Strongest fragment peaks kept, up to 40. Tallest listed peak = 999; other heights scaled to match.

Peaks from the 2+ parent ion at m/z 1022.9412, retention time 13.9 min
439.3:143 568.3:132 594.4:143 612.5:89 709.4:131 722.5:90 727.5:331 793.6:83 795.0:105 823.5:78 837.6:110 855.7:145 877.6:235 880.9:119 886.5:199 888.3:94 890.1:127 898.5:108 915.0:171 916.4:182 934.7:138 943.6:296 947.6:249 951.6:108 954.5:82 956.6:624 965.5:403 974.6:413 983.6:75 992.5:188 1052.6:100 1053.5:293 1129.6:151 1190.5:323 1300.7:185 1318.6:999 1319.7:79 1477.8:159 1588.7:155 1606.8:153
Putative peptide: HEGDEGPGHHHKPGLGEGTP
Confidence: 0.99
Chemical formula: C86H125N29O30; Mass error: -22.9 ppm; Source protein: Protein S100-A9 (S100A9, P06702); Protein positions: 95-114; Taxon: Homo sapiens; Cleavage: one end was not made by the enzyme; Stretches of unproven order: G3-D4, G6-P7, G8-H9, P13-L15, G16-E17
Ions assigned: 1318.6 b12, 956.6 b19-H2O^2+, 974.6 y10-H2O, 965.5 b19^2+, 727.5 y8, 1190.5 b11, 1053.5 b10, 886.5 b17^2+, 992.5 y10, 1300.7 b12-H2O, 916.4 b9, 915.0 b18^2+, 1477.8 y15, 1588.7 y16-H2O, 1606.8 y16, 1129.6 y11, 855.7 y9, 439.3 b4, 568.3 b5, 709.4 y8-H2O, 890.1 y18^2+, 898.5 b9-H2O, 795.0 y16-H2O^2+, 722.5 b7, 612.5 y7-H2O, 793.6 b15^2+, 954.5 y19^2+, 1319.7 b12 isotope

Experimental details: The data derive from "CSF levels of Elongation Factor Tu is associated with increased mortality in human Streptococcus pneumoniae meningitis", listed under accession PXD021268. organism=Homo sapiens. Protease: trypsin. Note that the data were acquired on LTQ Orbitrap with CID fragmentation. Fragment masses are of low resolution, good to about 0.5 m/z.